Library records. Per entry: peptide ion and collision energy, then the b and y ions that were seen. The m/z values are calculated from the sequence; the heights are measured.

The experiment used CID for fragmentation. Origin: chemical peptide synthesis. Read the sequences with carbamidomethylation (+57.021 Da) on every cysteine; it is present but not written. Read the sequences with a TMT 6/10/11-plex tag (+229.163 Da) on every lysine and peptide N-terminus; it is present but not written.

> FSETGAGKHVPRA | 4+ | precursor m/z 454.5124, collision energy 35
822.42 : 31 (b6)
751.38 : 184 (b5)
736.92 : 15 (b10(2+))
719.90 : 15 (y12(2+))
694.36 : 108 (b4)
687.38 : 61 (b9(2+))
676.39 : 46 (y11(2+))
618.85 : 522 (b8(2+))
611.86 : 230 (y10(2+))
593.31 : 522 (b3)
579.34 : 230 (y5)
576.00 : 46 (b12(3+))
561.34 : 999 (y9(2+))
532.83 : 430 (y8(2+))
523.96 : 353 (b11(3+))
497.31 : 692 (y7(2+))
491.61 : 292 (b10(3+))
480.27 : 46 (y12(3+))
468.80 : 77 (y6(2+))
464.27 : 123 (b2)
458.59 : 230 (b9(3+))
442.28 : 722 (y4)
408.25 : 722 (y10(3+))
377.24 : 230 (b1)
374.56 : 430 (y9(3+))
355.56 : 215 (y8(3+))
343.21 : 522 (y3)
331.88 : 123 (y7(3+))
312.87 : 61 (y6(3+))
290.17 : 200 (y5(2+))
246.16 : 15 (y2)

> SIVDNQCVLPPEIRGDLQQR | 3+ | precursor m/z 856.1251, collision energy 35
1581.81 : 40 (b12)
1308.70 : 50 (y11)
1258.67 : 280 (b9)
1211.65 : 20 (y10)
1196.63 : 220 (b19(2+))
1145.58 : 120 (b8)
1132.60 : 50 (b18(2+))
1125.59 : 120 (y19(2+))
1069.04 : 220 (y18(2+))
1068.57 : 20 (b17(2+))
1046.51 : 70 (b7)
1019.51 : 100 (y17(2+))
1012.03 : 919 (b16(2+))
985.55 : 30 (y8)
962.00 : 999 (y16(2+))
954.51 : 20 (b15(2+))
926.00 : 30 (b14(2+))
904.98 : 50 (y15(2+))
886.48 : 70 (b6)
872.47 : 10 (y7)
840.95 : 130 (y14(2+))
760.93 : 60 (y13(2+))
758.42 : 70 (b5)
716.37 : 60 (y6)
711.40 : 100 (y12(2+))
659.35 : 30 (y5)
654.85 : 360 (y11(2+))
644.38 : 500 (b4)
606.33 : 30 (y10(2+))
544.32 : 539 (y4)
529.35 : 140 (b3)
493.28 : 240 (y8(2+))
436.74 : 10 (y7(2+))
431.24 : 30 (y3)
430.29 : 80 (b2)
317.20 : 50 (b1)

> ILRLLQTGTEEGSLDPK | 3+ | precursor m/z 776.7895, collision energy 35
1856.03 : 11 (b15)
1354.83 : 11 (b10)
1225.78 : 11 (b9)
1067.71 : 11 (b7)
993.56 : 65 (y16(2+))
977.05 : 22 (b16(2+))
974.54 : 22 (y7)
966.67 : 43 (b6)
937.02 : 11 (y15(2+))
928.52 : 858 (b15(2+))
871.01 : 130 (b14(2+))
845.49 : 54 (y6)
838.61 : 43 (b5)
814.46 : 163 (b13(2+))
802.42 : 22 (y13(2+))
788.47 : 22 (y5)
745.88 : 54 (y12(2+))
742.44 : 239 (b11(2+))
725.52 : 43 (b4)
701.44 : 54 (y4)
681.85 : 11 (y11(2+))
677.92 : 195 (b10(2+))
613.40 : 43 (b9(2+))
612.44 : 22 (b3)
602.82 : 43 (y9(2+))
588.36 : 76 (y3)
562.87 : 22 (b8(2+))
534.36 : 22 (b7(2+))
487.77 : 11 (y7(2+))
483.84 : 22 (b6(2+))
473.33 : 999 (y2)
456.34 : 54 (b2)
376.28 : 152 (y1)
343.25 : 65 (b1)

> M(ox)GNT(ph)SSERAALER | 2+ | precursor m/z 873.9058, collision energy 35
1572.69 : 40 (b12)
1370.61 : 20 (y12)
1188.49 : 10 (b8)
1032.39 : 30 (b7)
1018.53 : 140 (y9)
931.50 : 30 (y8)
844.46 : 70 (y7)
816.32 : 999 (b5)
786.85 : 20 (b12(2+))
729.28 : 30 (b4)
722.33 : 10 (b11(2+))
715.42 : 140 (y6)
685.81 : 20 (y12(2+))
559.32 : 50 (y5)
548.27 : 20 (b3)
488.28 : 20 (y4)
377.21 : 20 (b1)